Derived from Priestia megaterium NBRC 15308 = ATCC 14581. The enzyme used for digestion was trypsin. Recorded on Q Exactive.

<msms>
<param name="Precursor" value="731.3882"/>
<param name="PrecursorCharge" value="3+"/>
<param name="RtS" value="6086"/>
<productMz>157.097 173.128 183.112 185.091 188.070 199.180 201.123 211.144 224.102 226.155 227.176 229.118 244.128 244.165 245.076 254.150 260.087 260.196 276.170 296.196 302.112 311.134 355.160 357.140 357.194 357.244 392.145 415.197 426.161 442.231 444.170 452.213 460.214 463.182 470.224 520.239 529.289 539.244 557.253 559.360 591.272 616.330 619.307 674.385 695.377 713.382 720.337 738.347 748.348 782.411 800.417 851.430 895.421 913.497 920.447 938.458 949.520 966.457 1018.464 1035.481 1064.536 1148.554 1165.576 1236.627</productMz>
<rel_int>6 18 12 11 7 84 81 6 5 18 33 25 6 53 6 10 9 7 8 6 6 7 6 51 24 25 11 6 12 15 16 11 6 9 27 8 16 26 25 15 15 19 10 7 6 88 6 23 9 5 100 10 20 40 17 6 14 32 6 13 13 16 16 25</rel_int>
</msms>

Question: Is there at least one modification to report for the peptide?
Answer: No reportable modification.

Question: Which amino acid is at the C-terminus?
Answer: Lysine, i.e. K.

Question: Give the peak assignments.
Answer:
244.165  y2
616.330  y6
713.382  y7
357.194  y7^2
800.417  y8
913.497  y9
229.118  b2
619.307  b5
748.348  b6
895.421  b7
966.457  b8
226.155  y2-18
695.377  y7-18
244.128  b4-17^2
1148.554  b10-18
201.123  a2
938.458  a8
157.097  internal SP-28
185.091  internal SP
211.144  internal LP
245.076  internal DE
260.087  internal SGD
276.170  internal FK
357.140  internal PSGD
392.145  internal DEF
463.182  internal DEFA
470.224  internal PSGDL
520.239  internal FKDE

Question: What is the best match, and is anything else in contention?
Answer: DIFKDEFALSLISPSGDLPK - 99%
Likely also present: IIATDFQDWLLK (2+), giving b2 227.176, y2 260.196, y4 559.360, y5 674.385, y8 1064.536, y10 1236.627